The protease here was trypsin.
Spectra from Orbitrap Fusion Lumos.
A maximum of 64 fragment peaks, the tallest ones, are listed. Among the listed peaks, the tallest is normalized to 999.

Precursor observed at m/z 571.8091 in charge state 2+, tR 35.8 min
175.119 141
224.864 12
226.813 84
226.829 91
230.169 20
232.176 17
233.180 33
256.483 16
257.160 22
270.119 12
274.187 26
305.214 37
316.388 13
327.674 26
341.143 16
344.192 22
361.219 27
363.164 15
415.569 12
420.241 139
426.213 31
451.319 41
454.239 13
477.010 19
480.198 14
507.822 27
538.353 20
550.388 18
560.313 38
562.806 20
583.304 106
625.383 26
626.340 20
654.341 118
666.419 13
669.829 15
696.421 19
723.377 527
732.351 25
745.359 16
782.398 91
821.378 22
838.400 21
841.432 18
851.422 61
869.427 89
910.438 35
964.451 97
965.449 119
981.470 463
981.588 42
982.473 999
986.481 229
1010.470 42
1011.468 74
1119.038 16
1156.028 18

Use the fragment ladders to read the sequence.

With m/z 571.8091 and charge 2+, the precursor has a neutral mass of 1141.604 Da.

Series: y; read from: C-terminus; start: water plus a proton (19.018):
y1 175.119: +156.101 = R
y2 274.187: +99.068 = V
y3 361.219: +87.032 = S
y5 560.313: +199.094 = a gap that could be A + Q
y6 723.377: +163.064 = Y
How far from the last y ion to MH+? 419.23 = D with the terminal +304.21

b series, reading in from the N-terminus, initial value a proton (1.007):
b1 420.241: +419.234 = D with the terminal +304.21
b2 583.304: +163.063 = Y
b3 654.341: +71.037 = A
b4 782.398: +128.057 = Q
b5 869.427: +87.029 = S
Last b ion to whole peptide (MH+, less water): 255.17 = a gap that could be R + V

The match is the peptide (tmtpro)-DYAQSVR. Its calculated mass is 1141.605 Da.

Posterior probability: 99%
Fragment annotation: 175.119 (y1) | 257.160 (y2-NH3) | 274.187 (y2) | 305.214 (whole tag) | 344.192 (y3-NH3) | 361.219 (y3) | 363.164 (internal YAQ) | 420.241 (b1) | 560.313 (y5) | 562.806 (precursor-H2O²⁺) | 583.304 (b2) | 626.340 (a3) | 654.341 (b3) | 723.377 (y6) | 782.398 (b4) | 841.432 (a5) | 851.422 (b5-H2O) | 869.427 (b5)